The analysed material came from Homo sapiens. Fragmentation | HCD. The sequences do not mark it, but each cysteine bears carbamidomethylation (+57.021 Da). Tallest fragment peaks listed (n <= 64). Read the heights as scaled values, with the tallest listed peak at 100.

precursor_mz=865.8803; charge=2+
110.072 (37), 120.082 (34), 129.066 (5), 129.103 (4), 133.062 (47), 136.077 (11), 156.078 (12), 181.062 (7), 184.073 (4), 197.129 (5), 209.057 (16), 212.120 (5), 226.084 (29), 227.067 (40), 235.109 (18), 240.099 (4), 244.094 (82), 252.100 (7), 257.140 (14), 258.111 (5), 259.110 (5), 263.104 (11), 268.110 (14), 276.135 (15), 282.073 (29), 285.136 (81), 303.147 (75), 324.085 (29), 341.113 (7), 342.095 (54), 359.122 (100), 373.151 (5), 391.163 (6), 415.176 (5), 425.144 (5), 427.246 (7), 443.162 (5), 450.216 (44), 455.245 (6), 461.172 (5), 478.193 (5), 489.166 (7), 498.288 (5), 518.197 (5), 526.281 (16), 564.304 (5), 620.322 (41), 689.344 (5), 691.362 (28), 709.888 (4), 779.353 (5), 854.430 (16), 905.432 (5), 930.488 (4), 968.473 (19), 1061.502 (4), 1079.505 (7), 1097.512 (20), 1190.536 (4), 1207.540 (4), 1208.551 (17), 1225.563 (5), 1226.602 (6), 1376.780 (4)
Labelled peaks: 303.15 = y(2), 450.22 = y(3), 620.32 = y(5), 691.36 = y(6), 854.43 = y(7), 968.47 = y(8), 1097.51 = y(9), 1225.56 = y(10), 244.09 = b(2), 359.12 = b(3), 285.14 = y(2)-18, 1079.51 = y(9)-18, 1208.55 = y(10)-17, 226.08 = b(2)-18, 227.07 = b(2)-17, 341.11 = b(3)-18, 342.10 = b(3)-17, 489.17 = b(4)-17, 129.07 = AG internal, 235.11 = YA internal, 240.10 = QE-18 internal, 258.11 = QE internal, 263.10 = DF internal, 276.14 = FQ internal, 391.16 = QDF internal, 455.25 = GIFH internal, 478.19 = ENYA internal, 110.07 = Imm-H, 120.08 = Imm-F, 136.08 = Imm-Y
Putative IDs:
#1 DQDFQENYAGIFHF, 0.99
Modified residues: none; Elemental formula: C80H103N19O25; Calculated monoisotopic mass: 1729.7372 Da; Bonds covered: 10 of 13; From protein: Calpain-8 (CAPN8, A6NHC0); Position in protein: 128-141; Protein's organism: Homo sapiens